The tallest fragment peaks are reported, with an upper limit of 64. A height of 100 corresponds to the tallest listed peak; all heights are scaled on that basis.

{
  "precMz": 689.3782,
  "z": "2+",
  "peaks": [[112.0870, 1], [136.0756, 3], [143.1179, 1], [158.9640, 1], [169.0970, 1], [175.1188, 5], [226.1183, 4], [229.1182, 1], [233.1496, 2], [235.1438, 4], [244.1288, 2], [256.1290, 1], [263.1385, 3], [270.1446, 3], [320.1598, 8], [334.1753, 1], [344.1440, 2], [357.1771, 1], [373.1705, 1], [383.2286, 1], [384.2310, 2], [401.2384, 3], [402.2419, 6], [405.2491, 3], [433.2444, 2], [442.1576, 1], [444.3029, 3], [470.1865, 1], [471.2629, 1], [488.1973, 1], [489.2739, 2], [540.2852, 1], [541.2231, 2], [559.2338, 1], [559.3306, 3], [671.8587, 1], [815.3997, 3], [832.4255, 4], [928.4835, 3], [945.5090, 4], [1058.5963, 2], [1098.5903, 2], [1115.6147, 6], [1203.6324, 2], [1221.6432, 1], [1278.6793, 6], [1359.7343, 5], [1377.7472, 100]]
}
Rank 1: VYGLLGTDDLRR (99%)
Intensity explained: 77%
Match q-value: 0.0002
Taxon: Candidatus Nitrosocaldus
Observed mass: 1376.742 Da
Order not fixed by the main ion series: G6-D8, L10-R11
Peak assignments: y1 at 175.12 | y3 at 444.30 | y4 at 559.33 | y7 at 832.43 | y8 at 945.51 | y9 at 1058.60 | y10 at 1115.61 | y11 at 1278.68 | b2 at 263.14 | b3 at 320.16 | b4 at 433.24 | b11 at 1203.63 | y7-NH3 at 815.40 | y8-NH3 at 928.48 | y10-NH3 at 1098.59 | a2 at 235.14 | a4 at 405.25 | p at 1377.75 | int YGL at 334.18 | int DDL at 344.14 | imm. R-NH3 at 112.09 | imm. Y at 136.08

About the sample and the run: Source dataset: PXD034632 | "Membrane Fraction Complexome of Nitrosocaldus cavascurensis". The material is from Candidatus Nitrosocaldus cavascurensis. The sample: material: cell membrane fraction; medium: freshwater medium with 1 mM ammonium chloride and 1 mM pyruvate; setting: bioreactor batch culture at 68 °C, pH 7.0; extract: n-dodecyl-beta-D-maltoside solubilized membrane proteins, blue-native PAGE gel bands. The protease here was trypsin. MS/MS acquired on Q Exactive HF. The software merged each recognised isotope cluster into one peak at charge 1.